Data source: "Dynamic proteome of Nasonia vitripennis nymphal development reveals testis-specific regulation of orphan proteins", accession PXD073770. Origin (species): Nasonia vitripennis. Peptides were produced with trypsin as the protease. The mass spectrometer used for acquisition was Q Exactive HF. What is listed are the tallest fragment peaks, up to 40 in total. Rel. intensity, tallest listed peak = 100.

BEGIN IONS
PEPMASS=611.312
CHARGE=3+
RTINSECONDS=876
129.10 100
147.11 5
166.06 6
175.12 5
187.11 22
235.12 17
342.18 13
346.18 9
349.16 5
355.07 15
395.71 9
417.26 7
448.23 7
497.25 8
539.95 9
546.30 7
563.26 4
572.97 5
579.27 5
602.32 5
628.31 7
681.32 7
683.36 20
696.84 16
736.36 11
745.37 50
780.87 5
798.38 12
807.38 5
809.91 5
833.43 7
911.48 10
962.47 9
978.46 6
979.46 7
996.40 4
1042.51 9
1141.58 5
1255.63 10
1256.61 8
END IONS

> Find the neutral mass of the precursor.
The m/z less the proton mass (1.00728), all multiplied by 3, is 1830.914 Da.

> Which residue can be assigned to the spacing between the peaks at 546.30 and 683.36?
The spacing of 137.06 matches histidine (H), whose residue mass is 137.06.

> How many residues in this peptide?
Residues: 15.

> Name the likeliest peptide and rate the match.
1. DVKPHNVMIDHENRK | 99%

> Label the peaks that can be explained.
y1	147.11
y3	417.26
y4	546.30
y5	683.36
y5^2	342.18
y6	798.38
y7	911.48
y8	1042.51
y9	1141.58
y10	1255.63
y10^2	628.31
y11^2	696.84
y12^2	745.37
y12^3	497.25
y13^3	539.95
y14^3	572.97
b6^2	346.18
b7^2	395.71
y1-18	129.10
y12-18^2	736.36
a2	187.11
internal-PH	235.12
internal-PHN	349.16
internal-PHNV	448.23
internal-PHNVM	579.27